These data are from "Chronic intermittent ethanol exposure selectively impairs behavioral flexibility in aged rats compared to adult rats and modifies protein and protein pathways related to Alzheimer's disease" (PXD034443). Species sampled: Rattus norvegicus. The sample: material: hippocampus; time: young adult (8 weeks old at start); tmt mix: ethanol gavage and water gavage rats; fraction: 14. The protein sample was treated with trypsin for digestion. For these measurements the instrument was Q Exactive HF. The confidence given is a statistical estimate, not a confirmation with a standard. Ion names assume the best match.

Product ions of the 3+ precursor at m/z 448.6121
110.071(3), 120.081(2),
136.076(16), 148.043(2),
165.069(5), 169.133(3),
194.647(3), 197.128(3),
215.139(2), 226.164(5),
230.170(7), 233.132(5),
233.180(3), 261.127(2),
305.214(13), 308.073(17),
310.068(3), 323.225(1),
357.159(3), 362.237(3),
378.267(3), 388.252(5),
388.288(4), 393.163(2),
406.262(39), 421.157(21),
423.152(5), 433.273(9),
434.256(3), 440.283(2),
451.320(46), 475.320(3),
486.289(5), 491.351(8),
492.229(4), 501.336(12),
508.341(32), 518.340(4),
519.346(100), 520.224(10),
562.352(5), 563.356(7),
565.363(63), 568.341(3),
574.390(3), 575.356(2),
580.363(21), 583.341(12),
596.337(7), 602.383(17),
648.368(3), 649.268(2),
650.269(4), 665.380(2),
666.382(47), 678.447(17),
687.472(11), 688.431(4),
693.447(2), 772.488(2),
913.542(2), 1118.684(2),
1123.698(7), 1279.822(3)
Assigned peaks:
mz,ion
451.320,y1 +K[+304.2071]
226.164,y1++
508.341,y2 +G
565.363,y3 +G
678.447,y4 +I
406.262,b1 +[+304.2071]-T
519.346,b2 +I
666.382,b3 +M[+15.9949]
501.336,b2-H2O
602.383,b3-CH4SO
648.368,b3-H2O
772.488,b5-CH4SO
378.267,a1
491.351,a2
233.132,int IM[+15.9949]-CO
261.127,int IM[+15.9949]
305.214,cleaved tag
Rank 1: [+304.2071]-TIM[+15.9949]IGGK[+304.2071]
How sure: 90%
Runners-up: [+304.2071]-TLM[+15.9949]LGGK[+304.2071], 5%
I/L variants: identical fragment masses.
Mods: a TMTpro tag on the N-terminus, oxidation on M3 and a TMTpro tag on K7; Error: +0.4 ppm; Share of listed intensity explained: 62%; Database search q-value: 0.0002; Precursor neutral mass: 1342.814 Da; Order not fixed by the main ion series: none